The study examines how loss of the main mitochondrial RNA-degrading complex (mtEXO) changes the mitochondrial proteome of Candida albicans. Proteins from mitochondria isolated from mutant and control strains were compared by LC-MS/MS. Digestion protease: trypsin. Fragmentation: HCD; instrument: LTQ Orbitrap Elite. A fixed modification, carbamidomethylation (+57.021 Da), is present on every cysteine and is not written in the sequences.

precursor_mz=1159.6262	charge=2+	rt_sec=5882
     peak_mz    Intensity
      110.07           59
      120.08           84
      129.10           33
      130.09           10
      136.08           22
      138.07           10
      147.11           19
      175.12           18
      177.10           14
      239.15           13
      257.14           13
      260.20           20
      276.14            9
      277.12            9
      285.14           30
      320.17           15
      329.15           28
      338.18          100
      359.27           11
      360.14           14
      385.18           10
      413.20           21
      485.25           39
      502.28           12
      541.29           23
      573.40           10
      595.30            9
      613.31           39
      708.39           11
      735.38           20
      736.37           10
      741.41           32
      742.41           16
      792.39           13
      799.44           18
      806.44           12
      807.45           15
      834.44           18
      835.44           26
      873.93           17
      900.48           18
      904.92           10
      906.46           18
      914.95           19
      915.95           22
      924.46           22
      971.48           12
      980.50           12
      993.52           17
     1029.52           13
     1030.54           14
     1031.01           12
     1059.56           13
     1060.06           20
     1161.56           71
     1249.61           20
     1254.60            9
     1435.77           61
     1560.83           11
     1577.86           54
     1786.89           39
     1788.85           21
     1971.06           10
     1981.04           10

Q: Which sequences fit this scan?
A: TVHFQKPSAEEITNYTLVLK
Conf.: high
Other candidates: n/a

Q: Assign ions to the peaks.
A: y1 at 147.11 | y2 at 260.20 | y3 at 359.27 | y5 at 573.40 | y14 at 1577.86 | y18^2+ at 1059.56 | b3 at 338.18 | b4 at 485.25 | b5 at 613.31 | b6 at 741.41 | b17^2+ at 980.50 | y1-H2O at 129.10 | y1-NH3 at 130.09 | y14-NH3 at 1560.83 | b3-H2O at 320.17 | b5-H2O at 595.30 | b16-H2O^2+ at 914.95 | HF-CO internal at 257.14 | FQ internal at 276.14 | HF internal at 285.14 | PSAE internal at 385.18 | HFQ internal at 413.20 | HFQK internal at 541.29 | H immonium at 110.07 | F immonium at 120.08 | Y immonium at 136.08 | y18^2+ 13C at 1060.06

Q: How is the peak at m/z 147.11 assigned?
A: m/z: 147.11 | Ion: y1 | Description: the last residue (K), charge 1+

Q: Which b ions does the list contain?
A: b3, b4, b5, b6 and b17.

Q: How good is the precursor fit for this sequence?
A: The expected m/z is 1159.6232, making the error +2.6 ppm.

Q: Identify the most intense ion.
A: Ion: b3. m/z: 338.18. Corresponds to the first 3 residues (TVH), charge 1+.